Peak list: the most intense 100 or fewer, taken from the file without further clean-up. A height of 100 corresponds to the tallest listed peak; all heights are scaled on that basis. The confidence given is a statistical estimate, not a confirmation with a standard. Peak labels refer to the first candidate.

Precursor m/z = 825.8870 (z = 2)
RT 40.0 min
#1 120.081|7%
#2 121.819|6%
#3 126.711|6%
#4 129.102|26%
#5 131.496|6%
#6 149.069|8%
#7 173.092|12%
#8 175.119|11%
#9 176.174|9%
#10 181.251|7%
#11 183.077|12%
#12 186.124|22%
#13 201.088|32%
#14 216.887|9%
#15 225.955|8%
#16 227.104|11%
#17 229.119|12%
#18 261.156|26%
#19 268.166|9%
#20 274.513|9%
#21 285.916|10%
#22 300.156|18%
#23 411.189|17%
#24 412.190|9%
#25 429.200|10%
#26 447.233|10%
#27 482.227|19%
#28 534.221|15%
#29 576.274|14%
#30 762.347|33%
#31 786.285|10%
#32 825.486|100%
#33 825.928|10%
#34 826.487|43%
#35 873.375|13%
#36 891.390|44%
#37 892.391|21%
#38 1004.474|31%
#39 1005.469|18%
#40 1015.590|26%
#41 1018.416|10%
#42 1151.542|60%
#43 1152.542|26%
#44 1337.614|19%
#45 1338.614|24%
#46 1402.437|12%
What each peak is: 261.156 y2, 447.233 y3, 576.274 y4, 762.347 y6, 891.390 y7, 1004.474 y8, 1151.542 y9, 1337.614 y11, 201.088 b2, 429.200 b4, 129.102 y1-H2O, 873.375 y7-H2O, 183.077 b2-H2O, 411.189 b4-H2O, 482.227 b5-H2O, 173.092 a2, 229.119 int(ID), 300.156 int(AID), 120.081 imm(F), 412.190 b4-H2O 13C, 892.391 y7 13C, 1005.469 y8 13C, 1152.542 y9 13C, 1338.614 y11 13C
Best match: EAIDAFIEGEEWNK (99%)
Mods: none; Chemical formula: C74H107N17O26; Bonds covered: 10 of 13; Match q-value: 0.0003; Source protein: Intraflagellar transport protein 172 homolog (IFT172, Q9UG01); Location: 1363-1376; Protein's organism: Homo sapiens; Precursor neutral mass: 1649.759 Da

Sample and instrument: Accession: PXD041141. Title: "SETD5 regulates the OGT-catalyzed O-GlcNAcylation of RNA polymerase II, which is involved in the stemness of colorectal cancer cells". The sample originates from Homo sapiens. Peptides were produced with trypsin as the protease. MS2 spectra: HCD, acquired on Orbitrap Fusion Lumos.